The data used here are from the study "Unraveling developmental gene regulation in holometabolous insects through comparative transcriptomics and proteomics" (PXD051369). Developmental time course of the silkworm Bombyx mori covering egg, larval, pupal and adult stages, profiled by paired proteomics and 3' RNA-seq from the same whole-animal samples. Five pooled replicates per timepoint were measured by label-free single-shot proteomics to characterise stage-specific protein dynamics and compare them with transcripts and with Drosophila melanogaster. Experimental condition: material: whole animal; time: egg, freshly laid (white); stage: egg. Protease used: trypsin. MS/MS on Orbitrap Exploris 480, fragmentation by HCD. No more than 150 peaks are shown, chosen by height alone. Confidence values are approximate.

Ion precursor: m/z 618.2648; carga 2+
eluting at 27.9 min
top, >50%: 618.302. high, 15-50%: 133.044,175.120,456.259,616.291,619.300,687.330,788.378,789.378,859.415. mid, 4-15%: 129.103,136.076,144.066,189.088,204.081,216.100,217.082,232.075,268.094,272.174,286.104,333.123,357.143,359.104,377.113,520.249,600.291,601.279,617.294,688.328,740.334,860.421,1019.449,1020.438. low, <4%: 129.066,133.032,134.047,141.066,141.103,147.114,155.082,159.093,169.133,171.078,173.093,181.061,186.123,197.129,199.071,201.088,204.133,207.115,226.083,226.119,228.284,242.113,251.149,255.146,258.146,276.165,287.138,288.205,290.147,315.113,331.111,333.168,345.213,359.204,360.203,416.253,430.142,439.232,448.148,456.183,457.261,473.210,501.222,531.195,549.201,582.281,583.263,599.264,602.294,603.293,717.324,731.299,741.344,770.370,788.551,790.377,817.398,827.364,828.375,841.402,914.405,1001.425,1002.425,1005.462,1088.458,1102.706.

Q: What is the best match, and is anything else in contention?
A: {"DTC(+57.02)ATAC(+57.02)PSPR": "99%"}

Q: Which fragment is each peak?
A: 175.120 y1; 272.174 y2; 359.204 y3; 456.259 y4; 616.291 y5; 687.330 y6; 788.378 y7; 859.415 y8; 1019.449 y9; 217.082 b2; 377.113 b3; 448.148 b4; 549.201 b5; 255.146 y2-NH3; 439.232 y4-NH3; 599.264 y5-NH3; 770.370 y7-H2O; 841.402 y8-H2O; 501.222 y9-H2O(2+); 199.071 b2-H2O; 359.104 b3-H2O; 430.142 b4-H2O; 531.195 b5-H2O; 189.088 a2; 155.082 int(AT-H2O); 173.093 int(AT); 204.081 int(C(+57.02)A-CO); 232.075 int(C(+57.02)A); 315.113 int(TC(+57.02)A-H2O); 333.123 int(TC(+57.02)A); 133.044 imm(C(cam)); 134.047 imm(C(cam)) iso1; 457.261 y4 iso1; 617.294 y5 iso1; 688.328 y6 iso1; 789.378 y7 iso1; 790.377 y7 iso2; 860.421 y8 iso1

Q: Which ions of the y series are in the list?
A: y1, y2, y3, y4, y5, y6, y7, y8 and y9.

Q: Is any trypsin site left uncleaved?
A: Zero missed sites.